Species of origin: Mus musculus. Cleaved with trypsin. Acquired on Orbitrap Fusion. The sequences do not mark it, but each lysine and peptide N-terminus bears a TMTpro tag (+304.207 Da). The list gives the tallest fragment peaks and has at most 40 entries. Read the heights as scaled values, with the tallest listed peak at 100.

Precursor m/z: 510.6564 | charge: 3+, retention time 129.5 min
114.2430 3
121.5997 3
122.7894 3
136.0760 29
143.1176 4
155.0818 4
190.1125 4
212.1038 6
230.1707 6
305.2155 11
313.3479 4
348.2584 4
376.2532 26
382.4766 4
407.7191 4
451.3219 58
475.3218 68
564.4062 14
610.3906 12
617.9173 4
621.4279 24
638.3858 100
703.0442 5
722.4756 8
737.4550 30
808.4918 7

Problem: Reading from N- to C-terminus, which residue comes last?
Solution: Lysine, K.

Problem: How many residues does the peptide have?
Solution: 9 residues in total.

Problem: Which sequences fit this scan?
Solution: AVYVATGLK
Certainty: 99%

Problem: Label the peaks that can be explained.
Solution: 451.3219 is y1; 564.4062 is y2; 621.4279 is y3; 722.4756 is y4; 376.2532 is b1; 475.3218 is b2; 638.3858 is b3; 737.4550 is b4; 808.4918 is b5; 348.2584 is a1; 610.3906 is a3; 136.0760 is imm. Y; 305.2155 is whole tag

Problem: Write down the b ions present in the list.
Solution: b1, b2, b3, b4 and b5.

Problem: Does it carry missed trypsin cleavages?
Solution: No site was missed.

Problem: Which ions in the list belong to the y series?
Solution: y1, y2, y3 and y4.